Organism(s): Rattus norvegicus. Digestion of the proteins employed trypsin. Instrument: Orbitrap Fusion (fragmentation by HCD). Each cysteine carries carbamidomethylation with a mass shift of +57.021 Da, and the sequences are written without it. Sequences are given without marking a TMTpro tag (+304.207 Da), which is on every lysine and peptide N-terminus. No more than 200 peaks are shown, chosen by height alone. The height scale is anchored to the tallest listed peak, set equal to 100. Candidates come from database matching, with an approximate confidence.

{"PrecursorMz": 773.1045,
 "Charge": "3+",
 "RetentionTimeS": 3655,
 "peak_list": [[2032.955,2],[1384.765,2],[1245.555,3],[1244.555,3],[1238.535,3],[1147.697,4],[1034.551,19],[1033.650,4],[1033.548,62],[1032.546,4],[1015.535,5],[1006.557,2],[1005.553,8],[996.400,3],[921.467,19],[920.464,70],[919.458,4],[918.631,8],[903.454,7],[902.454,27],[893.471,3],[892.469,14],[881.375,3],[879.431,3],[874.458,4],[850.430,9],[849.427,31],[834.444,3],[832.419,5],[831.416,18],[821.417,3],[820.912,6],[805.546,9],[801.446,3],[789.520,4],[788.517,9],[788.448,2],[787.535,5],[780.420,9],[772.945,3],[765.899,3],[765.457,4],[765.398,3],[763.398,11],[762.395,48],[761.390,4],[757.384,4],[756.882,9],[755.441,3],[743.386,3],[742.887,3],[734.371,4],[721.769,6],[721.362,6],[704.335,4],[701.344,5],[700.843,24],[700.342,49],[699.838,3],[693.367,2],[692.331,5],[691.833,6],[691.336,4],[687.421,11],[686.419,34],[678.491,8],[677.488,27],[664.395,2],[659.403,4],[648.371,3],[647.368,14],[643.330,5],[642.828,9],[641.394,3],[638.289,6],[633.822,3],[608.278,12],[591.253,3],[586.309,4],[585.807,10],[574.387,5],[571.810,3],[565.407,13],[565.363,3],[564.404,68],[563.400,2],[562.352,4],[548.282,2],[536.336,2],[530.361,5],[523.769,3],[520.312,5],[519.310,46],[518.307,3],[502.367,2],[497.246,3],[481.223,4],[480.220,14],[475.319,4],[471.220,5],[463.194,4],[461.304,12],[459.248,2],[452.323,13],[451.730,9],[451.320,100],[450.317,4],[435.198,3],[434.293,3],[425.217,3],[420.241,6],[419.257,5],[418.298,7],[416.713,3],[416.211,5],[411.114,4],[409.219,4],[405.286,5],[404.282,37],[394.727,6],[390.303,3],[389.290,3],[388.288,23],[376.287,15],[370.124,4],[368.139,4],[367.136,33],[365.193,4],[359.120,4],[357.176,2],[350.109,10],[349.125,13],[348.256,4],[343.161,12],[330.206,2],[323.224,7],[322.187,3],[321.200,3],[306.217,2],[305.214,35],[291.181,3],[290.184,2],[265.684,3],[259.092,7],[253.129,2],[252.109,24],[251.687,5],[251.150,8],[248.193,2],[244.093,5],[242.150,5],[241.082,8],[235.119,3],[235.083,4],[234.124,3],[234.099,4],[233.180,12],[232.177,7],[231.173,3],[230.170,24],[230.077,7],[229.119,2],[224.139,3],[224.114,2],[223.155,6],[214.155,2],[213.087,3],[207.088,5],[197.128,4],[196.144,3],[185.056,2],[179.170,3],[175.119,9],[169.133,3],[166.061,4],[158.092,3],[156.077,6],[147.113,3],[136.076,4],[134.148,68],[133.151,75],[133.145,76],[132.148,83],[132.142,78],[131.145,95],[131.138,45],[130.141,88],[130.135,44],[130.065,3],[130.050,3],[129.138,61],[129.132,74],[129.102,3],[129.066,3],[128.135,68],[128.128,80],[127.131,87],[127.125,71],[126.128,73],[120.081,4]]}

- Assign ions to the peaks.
  y1 +K	451.320
y2 +L	564.404
y3 +I	677.488
y4 +Q	805.546
y5 +L	918.631
y6 +D	1033.650
y7 +N	1147.697
b1 +V	404.282
b2 +D	519.310
b3 +Q	647.368
b4 +D	762.395
b5 +S	849.427
b6 +A	920.464
b7 +L	1033.548
b8²⁺ +H	585.807
b9²⁺ +N	642.828
b10²⁺ +D	700.342
b11²⁺ +L	756.882
b12²⁺ +Q	820.912
y1-NH3	434.293
y4-H2O	787.535
y4-NH3	788.517
b5-H2O	831.416
b6-H2O	902.454
b7-H2O	1015.535
b9-H2O²⁺	633.822
b10-H2O²⁺	691.336
b10-NH3²⁺	691.833
a1	376.287
a6	892.469
a7	1005.553
int. LQ-CO	214.155
int. LH-CO	223.155
int. HN-CO	224.114
int. DL	229.119
int. ND	230.077
int. LQ	242.150
int. DQ	244.093
int. LH	251.150
int. HN	252.109
int. ALH	322.187
int. NDL	343.161
int. DLQ	357.176
int. DQD	359.120
int. LHN	365.193
int. HND	367.136
int. SALH	409.219
int. NDLQ	471.220
int. LHND	480.220
cleaved tag	305.214
reporter ion	126.128
reporter ion	127.125
reporter ion	127.131
reporter ion	128.128
reporter ion	128.135
reporter ion	129.132
reporter ion	129.138
reporter ion	130.135
reporter ion	130.141
reporter ion	131.138
reporter ion	131.145
reporter ion	132.142
reporter ion	132.148
reporter ion	133.145
reporter ion	133.151
reporter ion	134.148
cleaved tag iso1	306.217
int. HND iso1	368.139
b1 iso1	405.286
y1 iso1	452.323
int. LHND iso1	481.223
b2 iso1	520.312
y2 iso1	565.407
b8²⁺ iso1	586.309
b9²⁺ iso1	643.330
b3 iso1	648.371
y3 iso1	678.491
b10-NH3²⁺ iso1	692.331
b10²⁺ iso1	700.843
b10²⁺ iso2	701.344
b11²⁺ iso1	757.384
b4 iso1	763.398
y4-NH3 iso1	789.520
b12²⁺ iso1	821.417
b5-H2O iso1	832.419
b5 iso1	850.430
a6 iso1	893.471
b6-H2O iso1	903.454
b6 iso1	921.467
a7 iso1	1006.557
b7 iso1	1034.551

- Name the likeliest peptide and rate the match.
  VDQDSALHNDLQILK, 0.99